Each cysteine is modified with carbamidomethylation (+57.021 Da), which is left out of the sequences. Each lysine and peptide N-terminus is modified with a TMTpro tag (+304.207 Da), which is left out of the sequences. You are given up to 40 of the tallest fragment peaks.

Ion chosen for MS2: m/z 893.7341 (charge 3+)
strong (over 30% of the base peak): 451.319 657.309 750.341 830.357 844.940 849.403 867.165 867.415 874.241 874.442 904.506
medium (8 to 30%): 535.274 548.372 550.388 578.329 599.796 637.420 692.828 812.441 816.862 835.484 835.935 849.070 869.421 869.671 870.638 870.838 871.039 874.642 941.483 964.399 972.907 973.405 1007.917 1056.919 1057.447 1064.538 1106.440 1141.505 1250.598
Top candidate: LCPHEQEDADCSS(ph)ESVK
Reliability: 85%
Alternative assignments: LCPHEQEDADCS(ph)SESVK (10%)
Positional isomers that this scan does not fully resolve.
Modifications: phosphorylation on S13 | Elemental formula: C94[13C]14H174N25[15N]4O43PS2 | Calculated mass: 2678.1850 Da | Precursor mass error: -1.7 ppm | Explained intensity: 36% | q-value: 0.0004 | From protein: Macrophage scavenger receptor types I and II (Msr1, P30204) | Location: 11-27
Peak assignments for the first candidate:
451.319: y1+
535.274: b6++
550.388: y2+
578.329: b2+
599.796: b7++
637.420: y3+
657.309: b8++
692.828: b9++
750.341: b10++
812.441: b4+
830.357: b11++
835.484: y5-H3PO4+
941.483: b5+
972.907: b14-H3PO4++
973.405: b14-H3PO4++ isotope

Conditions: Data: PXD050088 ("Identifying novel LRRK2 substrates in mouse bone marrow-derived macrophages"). The sample derives from Mus musculus. The sample: material: bone marrow-derived macrophages. Protein cleavage by trypsin. Setup: Orbitrap Eclipse, CID.